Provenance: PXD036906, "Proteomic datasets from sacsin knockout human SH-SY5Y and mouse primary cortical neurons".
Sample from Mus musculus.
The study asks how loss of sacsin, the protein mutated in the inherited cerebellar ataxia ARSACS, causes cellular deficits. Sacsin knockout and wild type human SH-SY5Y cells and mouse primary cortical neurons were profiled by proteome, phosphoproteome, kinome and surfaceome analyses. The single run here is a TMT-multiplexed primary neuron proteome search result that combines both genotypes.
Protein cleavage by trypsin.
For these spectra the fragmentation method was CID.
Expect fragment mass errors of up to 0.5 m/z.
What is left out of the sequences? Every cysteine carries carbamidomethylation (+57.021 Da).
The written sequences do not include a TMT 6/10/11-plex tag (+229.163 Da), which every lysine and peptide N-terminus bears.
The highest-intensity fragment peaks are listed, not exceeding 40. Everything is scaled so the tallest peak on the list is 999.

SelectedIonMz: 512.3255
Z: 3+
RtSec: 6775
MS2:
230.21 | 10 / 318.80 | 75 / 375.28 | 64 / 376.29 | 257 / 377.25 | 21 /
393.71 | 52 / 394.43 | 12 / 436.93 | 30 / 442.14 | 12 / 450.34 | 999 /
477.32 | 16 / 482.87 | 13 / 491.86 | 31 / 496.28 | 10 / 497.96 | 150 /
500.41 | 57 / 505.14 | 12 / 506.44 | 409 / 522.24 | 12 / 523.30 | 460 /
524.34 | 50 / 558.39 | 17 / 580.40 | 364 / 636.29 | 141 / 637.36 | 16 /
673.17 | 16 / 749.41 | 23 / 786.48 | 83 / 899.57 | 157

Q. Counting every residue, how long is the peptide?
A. Residues: 9.

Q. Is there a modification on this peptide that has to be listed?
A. The answer is no.

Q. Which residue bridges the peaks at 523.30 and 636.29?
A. Gap of 112.99 observed, consistent with residue mass 113.08 for leucine or isoleucine (L/I).

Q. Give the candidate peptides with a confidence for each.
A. DTNLLILFK (firm)

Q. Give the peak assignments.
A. b6++ (450.34) | y2 (523.30) | parent-H2O+++ (506.44) | b8++ (580.40) | y1 (376.29) | b6 (899.57) | b7-H2O++ (497.96) | y3 (636.29) | b5 (786.48) | y3++ (318.80) | y4++ (375.28) | b5++ (393.71) | y2 isotope (524.34) | y4 (749.41) | y1 isotope (377.25) | y3 isotope (637.36)

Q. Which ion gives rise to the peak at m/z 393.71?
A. The ion observed at m/z 393.71 is b5++. It represents the first 5 residues (DTNLL), charge 2+.

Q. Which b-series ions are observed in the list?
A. b5, b6 and b8.

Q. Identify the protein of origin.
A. Lupus La protein homolog (Ssb, P32067), residues 177 to 185.

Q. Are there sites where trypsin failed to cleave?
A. None.